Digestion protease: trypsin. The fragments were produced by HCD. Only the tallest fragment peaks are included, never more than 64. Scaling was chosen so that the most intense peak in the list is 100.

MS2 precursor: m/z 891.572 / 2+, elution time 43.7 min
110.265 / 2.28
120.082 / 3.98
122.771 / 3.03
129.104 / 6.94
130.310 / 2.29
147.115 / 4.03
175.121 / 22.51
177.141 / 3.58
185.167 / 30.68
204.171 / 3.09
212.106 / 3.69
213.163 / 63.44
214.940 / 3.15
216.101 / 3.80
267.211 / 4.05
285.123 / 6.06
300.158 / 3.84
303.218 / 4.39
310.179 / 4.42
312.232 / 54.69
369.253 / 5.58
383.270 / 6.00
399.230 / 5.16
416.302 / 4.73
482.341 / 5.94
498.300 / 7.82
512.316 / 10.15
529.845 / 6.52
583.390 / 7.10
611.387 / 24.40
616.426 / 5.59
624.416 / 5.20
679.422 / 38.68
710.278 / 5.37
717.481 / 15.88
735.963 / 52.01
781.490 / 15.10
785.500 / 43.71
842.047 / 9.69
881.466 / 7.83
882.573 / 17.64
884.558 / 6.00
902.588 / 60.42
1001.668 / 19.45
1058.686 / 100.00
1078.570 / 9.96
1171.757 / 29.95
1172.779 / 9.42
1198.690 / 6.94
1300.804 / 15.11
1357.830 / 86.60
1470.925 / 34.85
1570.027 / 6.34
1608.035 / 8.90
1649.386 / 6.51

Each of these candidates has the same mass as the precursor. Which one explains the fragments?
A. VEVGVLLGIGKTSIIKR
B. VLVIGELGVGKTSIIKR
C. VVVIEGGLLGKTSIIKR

B: VLVIGELGVGKTSIIKR. Number of matched b and y ions: 7 for A, 21 for B and 7 for C.

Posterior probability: 99%
Assignments:
175.121 y1
185.167 a2
213.163 b2
300.158 int(IGE)
303.218 y2
312.232 b3
383.270 int(LVIG)
399.230 int(VIGE)
416.302 y3
482.341 b5
529.845 y10(2+)
583.390 a6
611.387 b6
616.426 y5
679.422 y13(2+)
717.481 y6
735.963 y14(2+)
781.490 b8
785.500 y15(2+)
842.047 y16(2+)
882.573 p-H2O(2+)
902.588 y8
1001.668 y9
1058.686 y10
1171.757 y11
1300.804 y12
1357.830 y13
1470.925 y14
1608.035 b16